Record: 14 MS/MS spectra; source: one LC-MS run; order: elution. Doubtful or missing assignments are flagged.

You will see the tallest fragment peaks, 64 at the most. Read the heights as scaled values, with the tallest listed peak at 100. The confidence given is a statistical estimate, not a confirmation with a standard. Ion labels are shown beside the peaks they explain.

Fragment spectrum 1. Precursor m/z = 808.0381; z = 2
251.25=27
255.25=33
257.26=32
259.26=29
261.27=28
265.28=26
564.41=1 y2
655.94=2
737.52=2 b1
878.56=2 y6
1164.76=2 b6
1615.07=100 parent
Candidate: [TMTpro]-K[TMTpro]AATALK[TMTpro] [0.90]
Precursor mass error: -2.1 ppm
Bond coverage: 3 of 6

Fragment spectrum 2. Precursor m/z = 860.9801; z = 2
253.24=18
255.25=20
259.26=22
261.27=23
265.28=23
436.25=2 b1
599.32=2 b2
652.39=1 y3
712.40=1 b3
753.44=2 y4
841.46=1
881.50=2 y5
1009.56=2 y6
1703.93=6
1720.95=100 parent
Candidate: [TMTpro]-MYIQQTSNK[TMTpro] [0.90]
Precursor mass error: -1.1 ppm
Bond coverage: 6 of 8

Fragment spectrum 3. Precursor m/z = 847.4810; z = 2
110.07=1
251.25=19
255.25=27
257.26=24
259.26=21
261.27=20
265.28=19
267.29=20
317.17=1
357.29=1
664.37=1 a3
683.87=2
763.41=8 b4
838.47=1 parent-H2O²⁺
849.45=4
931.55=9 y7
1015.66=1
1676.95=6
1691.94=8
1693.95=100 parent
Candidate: [TMTpro]-WNSAPPASAGK[TMTpro] [0.60]

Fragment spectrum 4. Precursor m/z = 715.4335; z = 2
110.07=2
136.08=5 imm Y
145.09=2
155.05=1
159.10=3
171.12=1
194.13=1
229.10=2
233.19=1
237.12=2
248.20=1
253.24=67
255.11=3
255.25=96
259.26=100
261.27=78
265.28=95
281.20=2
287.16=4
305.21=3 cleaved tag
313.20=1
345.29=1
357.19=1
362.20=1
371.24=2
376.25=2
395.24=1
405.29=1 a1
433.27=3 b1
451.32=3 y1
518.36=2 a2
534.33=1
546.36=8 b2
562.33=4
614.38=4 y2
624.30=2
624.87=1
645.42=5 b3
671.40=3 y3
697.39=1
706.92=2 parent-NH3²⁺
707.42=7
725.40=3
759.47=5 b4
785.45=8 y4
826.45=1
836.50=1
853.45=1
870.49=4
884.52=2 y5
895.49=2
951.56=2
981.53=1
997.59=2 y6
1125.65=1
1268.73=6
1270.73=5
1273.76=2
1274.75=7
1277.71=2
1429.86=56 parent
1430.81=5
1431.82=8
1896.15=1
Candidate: [TMTpro]-QLVNGYK[TMTpro] [0.90]
Precursor mass error: -4.3 ppm
Bond coverage: 6 of 6

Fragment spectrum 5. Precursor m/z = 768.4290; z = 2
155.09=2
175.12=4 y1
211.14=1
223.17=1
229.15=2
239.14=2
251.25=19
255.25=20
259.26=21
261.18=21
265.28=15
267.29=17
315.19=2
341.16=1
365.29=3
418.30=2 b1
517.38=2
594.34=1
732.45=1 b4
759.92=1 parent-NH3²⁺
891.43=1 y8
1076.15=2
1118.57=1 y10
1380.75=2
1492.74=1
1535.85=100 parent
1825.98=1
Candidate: [TMTpro]-LVQSGPLTTC[Carbamidomethyl]R [0.90]
Precursor mass error: -1.8 ppm
Bond coverage: 4 of 10

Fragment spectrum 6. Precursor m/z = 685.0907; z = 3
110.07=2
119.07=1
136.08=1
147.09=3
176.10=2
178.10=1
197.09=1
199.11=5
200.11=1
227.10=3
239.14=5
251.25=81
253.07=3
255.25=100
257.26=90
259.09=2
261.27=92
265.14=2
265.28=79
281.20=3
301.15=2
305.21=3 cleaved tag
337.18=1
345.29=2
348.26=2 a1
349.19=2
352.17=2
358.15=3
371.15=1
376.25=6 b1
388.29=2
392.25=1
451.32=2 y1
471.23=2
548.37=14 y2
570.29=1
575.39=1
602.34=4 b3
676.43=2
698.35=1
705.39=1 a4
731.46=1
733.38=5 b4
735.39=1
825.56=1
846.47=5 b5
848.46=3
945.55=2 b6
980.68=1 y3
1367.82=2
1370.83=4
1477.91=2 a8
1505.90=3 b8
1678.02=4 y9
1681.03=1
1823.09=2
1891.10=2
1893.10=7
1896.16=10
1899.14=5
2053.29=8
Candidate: [TMTpro]-APEMIVQK[TMTpro]PK[TMTpro] [0.90]
Precursor mass error: -4.1 ppm
Bond coverage: 8 of 9

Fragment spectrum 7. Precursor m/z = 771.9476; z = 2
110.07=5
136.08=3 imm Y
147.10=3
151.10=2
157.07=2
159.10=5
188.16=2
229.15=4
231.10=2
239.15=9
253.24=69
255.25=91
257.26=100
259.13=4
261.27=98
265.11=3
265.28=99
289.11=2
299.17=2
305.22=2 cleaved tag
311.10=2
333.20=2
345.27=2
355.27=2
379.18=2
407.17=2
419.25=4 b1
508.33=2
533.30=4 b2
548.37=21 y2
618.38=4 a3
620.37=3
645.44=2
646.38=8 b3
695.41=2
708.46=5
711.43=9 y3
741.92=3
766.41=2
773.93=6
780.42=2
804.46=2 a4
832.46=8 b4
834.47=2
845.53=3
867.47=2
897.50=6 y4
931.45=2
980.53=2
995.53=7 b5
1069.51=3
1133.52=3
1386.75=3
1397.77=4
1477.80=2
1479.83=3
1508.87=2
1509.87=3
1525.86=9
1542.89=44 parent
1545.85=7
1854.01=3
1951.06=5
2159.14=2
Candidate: [TMTpro]-NNIWYPK[TMTpro] [0.90]
Precursor mass error: -2.9 ppm
Bond coverage: 5 of 6

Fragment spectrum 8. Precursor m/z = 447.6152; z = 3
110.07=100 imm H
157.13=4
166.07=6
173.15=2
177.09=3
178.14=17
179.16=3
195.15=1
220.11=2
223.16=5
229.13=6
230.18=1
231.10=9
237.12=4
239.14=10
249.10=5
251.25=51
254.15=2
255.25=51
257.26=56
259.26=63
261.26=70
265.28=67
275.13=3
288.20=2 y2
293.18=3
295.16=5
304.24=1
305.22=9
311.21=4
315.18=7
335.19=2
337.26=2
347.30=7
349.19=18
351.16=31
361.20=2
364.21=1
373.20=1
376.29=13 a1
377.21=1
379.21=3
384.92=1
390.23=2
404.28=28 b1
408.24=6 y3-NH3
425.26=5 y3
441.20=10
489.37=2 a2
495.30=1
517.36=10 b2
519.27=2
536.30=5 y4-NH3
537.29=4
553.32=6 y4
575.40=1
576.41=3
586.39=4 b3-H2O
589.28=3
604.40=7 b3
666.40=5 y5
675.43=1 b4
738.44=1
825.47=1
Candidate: [TMTpro]-VLSALQHLR [0.99]
Precursor mass error: -1.7 ppm
Bond coverage: 7 of 8

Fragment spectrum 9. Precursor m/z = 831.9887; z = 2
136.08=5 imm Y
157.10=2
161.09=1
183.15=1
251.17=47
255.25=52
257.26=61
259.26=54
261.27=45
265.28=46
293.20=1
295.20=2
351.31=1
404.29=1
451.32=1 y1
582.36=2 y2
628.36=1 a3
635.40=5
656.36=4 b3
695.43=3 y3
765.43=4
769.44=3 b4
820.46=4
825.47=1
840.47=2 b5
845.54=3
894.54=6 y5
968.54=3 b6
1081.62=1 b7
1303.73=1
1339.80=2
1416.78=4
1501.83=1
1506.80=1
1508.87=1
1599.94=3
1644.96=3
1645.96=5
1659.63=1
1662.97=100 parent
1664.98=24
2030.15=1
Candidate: [TMTpro]-TSYIAQLMK[TMTpro] [0.90]
Precursor mass error: -2.6 ppm
Bond coverage: 6 of 8

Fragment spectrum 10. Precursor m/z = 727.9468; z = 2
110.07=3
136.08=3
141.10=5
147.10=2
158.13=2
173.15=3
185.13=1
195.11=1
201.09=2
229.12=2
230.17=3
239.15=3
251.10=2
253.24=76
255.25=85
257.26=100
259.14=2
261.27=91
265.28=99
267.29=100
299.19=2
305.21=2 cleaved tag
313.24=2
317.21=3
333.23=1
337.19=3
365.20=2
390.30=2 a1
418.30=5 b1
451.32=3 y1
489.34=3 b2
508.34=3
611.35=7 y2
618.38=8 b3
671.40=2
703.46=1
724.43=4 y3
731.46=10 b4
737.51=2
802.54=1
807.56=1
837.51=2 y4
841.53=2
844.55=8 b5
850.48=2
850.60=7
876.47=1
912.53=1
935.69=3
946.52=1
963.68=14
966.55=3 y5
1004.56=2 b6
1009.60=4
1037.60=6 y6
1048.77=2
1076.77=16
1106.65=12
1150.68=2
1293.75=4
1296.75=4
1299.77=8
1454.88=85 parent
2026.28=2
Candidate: [TMTpro]-IAELLC[Carbamidomethyl]K[TMTpro] [0.90]
Precursor mass error: -2.3 ppm
Bond coverage: 6 of 6
Probable co-eluting peptide: [TMTpro]-K[TMTpro]LIIPPALGYGK[TMTpro], charge 3, m/z 728.14; its peaks: y2 at 508.34 | y3 at 671.40 | b2 at 850.60 | b3 at 963.68 | y7 at 1009.60 | b4 at 1076.77 | y8 at 1106.65

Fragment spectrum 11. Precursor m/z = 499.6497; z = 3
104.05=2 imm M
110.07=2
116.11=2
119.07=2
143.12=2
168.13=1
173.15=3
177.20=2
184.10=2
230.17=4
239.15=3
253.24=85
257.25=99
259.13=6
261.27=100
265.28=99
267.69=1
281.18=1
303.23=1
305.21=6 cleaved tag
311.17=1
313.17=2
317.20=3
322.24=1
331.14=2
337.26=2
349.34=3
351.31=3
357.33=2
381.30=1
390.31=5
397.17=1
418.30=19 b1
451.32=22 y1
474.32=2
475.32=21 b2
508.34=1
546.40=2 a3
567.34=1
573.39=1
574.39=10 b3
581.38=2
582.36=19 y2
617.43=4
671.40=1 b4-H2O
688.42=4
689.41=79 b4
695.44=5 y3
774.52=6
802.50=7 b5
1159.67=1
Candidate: [TMTpro]-IGVDLIMK[TMTpro] [0.99]
Precursor mass error: -1.4 ppm
Bond coverage: 7 of 7

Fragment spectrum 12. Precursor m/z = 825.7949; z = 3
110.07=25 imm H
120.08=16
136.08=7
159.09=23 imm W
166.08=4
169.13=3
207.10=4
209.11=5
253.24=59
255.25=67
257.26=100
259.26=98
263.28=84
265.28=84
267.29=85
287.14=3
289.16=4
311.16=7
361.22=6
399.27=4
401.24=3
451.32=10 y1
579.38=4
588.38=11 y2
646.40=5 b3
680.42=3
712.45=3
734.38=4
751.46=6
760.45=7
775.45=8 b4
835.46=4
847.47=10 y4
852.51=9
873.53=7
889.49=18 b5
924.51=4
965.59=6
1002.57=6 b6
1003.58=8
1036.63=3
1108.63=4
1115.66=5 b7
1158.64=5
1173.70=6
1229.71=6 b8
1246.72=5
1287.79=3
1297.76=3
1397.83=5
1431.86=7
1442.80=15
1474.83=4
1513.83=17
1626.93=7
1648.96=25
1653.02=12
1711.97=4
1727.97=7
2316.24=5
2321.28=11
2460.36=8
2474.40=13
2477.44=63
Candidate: [TMTpro]-IDIENILNWNVMQHK[TMTpro] [0.90]
Precursor mass error: +1.1 ppm
Bond coverage: 9 of 14

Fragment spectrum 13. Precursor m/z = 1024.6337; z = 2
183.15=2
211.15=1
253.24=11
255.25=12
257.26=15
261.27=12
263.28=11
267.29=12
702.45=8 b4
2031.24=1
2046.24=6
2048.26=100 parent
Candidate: [TMTpro]-NLGIPIITVLGDSK[TMTpro] [0.60]

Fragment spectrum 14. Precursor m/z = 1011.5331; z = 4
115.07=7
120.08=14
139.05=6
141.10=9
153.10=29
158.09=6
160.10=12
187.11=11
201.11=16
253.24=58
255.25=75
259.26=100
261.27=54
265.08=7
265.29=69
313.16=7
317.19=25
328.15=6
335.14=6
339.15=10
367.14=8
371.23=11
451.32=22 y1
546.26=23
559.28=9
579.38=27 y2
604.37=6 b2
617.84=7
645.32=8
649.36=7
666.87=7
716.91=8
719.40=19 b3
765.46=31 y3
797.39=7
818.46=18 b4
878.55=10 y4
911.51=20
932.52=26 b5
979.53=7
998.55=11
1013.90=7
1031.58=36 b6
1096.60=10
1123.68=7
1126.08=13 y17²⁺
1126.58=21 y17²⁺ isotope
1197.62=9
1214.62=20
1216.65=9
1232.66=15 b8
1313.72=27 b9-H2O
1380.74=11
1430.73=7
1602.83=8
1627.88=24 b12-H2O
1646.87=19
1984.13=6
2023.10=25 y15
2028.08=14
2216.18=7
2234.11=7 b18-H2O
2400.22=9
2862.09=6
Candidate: [TMTpro]-IWDVNVNSVVNTFPMGSSVLDQQLGC[Carbamidomethyl]LWQK[TMTpro] [0.90]
Precursor mass error: +2.3 ppm
Bond coverage: 12 of 29

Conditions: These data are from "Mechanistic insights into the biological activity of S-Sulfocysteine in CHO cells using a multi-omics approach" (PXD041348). Sample organism: Cricetulus griseus. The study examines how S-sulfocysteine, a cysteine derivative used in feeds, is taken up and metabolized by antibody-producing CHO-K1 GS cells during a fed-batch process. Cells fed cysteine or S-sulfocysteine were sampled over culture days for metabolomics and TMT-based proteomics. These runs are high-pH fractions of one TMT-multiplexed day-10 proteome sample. Cell pellets lysed in RIPA, reduced/alkylated, on-bead trypsin digestion (KingFisher), TMTpro 16plex labeling, mixed, high-pH reversed-phase fractionation; nanoLC on Aurora C18 column with timsTOF Pro in DDA-PASEF positive mode. Digested with trypsin. The instrument was timsTOF Pro.